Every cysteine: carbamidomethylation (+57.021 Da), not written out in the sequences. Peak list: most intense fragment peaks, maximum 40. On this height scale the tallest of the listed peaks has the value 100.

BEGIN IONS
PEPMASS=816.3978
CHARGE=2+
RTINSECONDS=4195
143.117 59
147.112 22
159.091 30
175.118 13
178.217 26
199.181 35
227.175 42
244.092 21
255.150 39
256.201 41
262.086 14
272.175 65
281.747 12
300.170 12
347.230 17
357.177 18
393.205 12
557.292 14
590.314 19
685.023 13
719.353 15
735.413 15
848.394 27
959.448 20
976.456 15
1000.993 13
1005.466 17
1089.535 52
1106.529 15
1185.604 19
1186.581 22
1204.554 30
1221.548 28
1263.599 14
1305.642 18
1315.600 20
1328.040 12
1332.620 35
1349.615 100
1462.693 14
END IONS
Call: WLQDLQEENESLK
Posterior probability: 99%
Bond coverage: 9 of 12 | Organism: Homo sapiens | Order taken from the database: W1-L2, N9-E10, S11-L12
Labelled peaks:
147.11,y1
347.23,y3
590.31,y5
719.35,y6
848.39,y7
976.46,y8
1089.54,y9
1204.55,y10
1332.62,y11
300.17,b2
1315.60,y11-NH3
272.18,a2
357.18,int. LQD
159.09,imm(W)

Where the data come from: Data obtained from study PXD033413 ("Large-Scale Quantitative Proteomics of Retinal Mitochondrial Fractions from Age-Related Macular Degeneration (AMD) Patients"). The sample is from Homo sapiens. Sample details: material: retinal pigment epithelium, organelle-enriched fraction; clinical group: early AMD (Minnesota Grading System stage 2). Proteins were subjected to digestion with trypsin. Instrument used: Orbitrap Fusion Lumos.